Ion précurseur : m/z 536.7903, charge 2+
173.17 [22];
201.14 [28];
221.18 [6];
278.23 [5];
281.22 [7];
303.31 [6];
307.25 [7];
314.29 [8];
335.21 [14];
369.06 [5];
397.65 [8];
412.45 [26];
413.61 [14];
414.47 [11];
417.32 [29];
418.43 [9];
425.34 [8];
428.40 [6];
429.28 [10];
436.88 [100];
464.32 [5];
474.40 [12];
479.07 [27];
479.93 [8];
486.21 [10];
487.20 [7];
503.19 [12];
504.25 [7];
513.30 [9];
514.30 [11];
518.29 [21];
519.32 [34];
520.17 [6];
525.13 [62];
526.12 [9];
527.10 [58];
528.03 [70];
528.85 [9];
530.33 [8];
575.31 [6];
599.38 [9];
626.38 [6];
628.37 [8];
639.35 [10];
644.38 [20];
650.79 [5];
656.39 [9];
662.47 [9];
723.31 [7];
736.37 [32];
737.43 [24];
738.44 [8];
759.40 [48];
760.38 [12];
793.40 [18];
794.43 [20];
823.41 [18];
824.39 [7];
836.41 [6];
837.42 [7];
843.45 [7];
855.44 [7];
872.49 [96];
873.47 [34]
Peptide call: TVIDNLNQR [99%]
Mods: none
Precursor mass error: -1.1 ppm
Bond coverage: 7 of 8
Peaks accounted for:
| m/z | ion |
|---|---|
| 173.17 | a2 |
| 201.14 | b2 |
| 303.31 | y2 |
| 314.29 | b3 |
| 417.32 | y3 |
| 418.43 | y3+i |
| 429.28 | b4 |
| 436.88 | y7^2 |
| 486.21 | y8^2 |
| 513.30 | y4-NH3 |
| 528.03 | parent-H2O^2 |
| 530.33 | y4 |
| 626.38 | y5-H2O |
| 628.37 | a6 |
| 639.35 | b6-NH3 |
| 644.38 | y5 |
| 656.39 | b6 |
| 759.40 | y6 |
| 760.38 | y6+i |
| 855.44 | y7-NH3 |
| 872.49 | y7 |
| 873.47 | y7+i |

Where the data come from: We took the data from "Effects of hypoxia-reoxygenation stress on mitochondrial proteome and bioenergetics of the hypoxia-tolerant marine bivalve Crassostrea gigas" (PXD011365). Organism: Magallana gigas. Digestion was done with trypsin. MS2 resolution: low (0.5 m/z tolerance).